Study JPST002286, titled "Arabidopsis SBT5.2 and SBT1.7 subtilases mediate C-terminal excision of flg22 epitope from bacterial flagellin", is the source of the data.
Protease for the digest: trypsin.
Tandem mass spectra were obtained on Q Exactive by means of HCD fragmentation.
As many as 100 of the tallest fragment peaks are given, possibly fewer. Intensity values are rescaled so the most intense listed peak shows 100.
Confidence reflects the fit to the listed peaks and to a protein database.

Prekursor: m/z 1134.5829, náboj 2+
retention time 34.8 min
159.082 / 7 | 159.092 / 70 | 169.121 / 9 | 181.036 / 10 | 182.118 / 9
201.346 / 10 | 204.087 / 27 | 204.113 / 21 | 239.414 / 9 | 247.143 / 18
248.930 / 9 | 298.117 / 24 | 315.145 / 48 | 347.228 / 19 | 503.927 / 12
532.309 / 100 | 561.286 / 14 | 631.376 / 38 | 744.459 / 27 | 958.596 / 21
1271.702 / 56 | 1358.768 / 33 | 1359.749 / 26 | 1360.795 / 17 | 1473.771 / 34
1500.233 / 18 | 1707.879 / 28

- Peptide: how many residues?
  20 residues long.

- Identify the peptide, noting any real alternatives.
  #1 FVWQSFDSPTDTLLVGQSLK (firm, 99%)

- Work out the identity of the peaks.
  y3 +SLK (347.228), y5 +GQ (532.309), y6 +V (631.376), y7 +L (744.459), y9 +TL (958.596), y12 +PTD (1271.702), y13 +S (1358.768), y14 +D (1473.771), y16 +SF (1707.879), b2 +FV (247.143), b4 +WQ (561.286), internal-WQ (315.145), imm(W) (159.092)

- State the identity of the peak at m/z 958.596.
  m/z 958.596 is identified as y9, representing the last 9 residues (TLLVGQSLK), charge 1+.

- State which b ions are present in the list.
  b2 and b4.

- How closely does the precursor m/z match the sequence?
  Expected m/z 1134.5810; deviation +1.7 ppm.

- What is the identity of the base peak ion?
  The peak at m/z 532.309 is the ion y5, which here means the last 5 residues (GQSLK), charge 1+.